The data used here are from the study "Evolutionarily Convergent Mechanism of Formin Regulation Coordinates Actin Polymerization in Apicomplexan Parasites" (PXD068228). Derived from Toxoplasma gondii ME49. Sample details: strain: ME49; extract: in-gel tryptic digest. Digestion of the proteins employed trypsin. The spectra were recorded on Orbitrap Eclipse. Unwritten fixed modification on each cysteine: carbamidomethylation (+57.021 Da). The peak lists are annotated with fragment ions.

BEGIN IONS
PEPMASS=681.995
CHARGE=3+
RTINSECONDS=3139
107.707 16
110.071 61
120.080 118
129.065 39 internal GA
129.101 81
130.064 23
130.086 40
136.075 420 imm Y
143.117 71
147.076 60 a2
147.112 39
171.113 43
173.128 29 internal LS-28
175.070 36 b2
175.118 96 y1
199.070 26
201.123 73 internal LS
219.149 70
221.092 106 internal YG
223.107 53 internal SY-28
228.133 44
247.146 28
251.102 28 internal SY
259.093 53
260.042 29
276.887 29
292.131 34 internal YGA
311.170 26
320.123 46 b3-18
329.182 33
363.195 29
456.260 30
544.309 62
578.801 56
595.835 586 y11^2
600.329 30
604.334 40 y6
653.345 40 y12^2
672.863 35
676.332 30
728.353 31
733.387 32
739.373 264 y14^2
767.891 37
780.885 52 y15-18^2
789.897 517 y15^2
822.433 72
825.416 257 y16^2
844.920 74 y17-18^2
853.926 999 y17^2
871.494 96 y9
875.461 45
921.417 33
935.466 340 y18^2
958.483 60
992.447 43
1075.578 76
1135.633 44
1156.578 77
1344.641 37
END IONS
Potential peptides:
1. SSYGATDGDYRGPLSGSVVR - almost certain
Modifications: none; Monoisotopic mass: 2042.9657 Da; Share of listed intensity explained: 72%; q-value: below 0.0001; From protein: Uncharacterized protein (TGME49_201140, S8F9Q8); Location: 293-312; Species: Toxoplasma gondii; Measured neutral mass: 2042.963 Da; Residues the ladder does not order: D7-G8, Y10-R11, G12-L14, S15-V19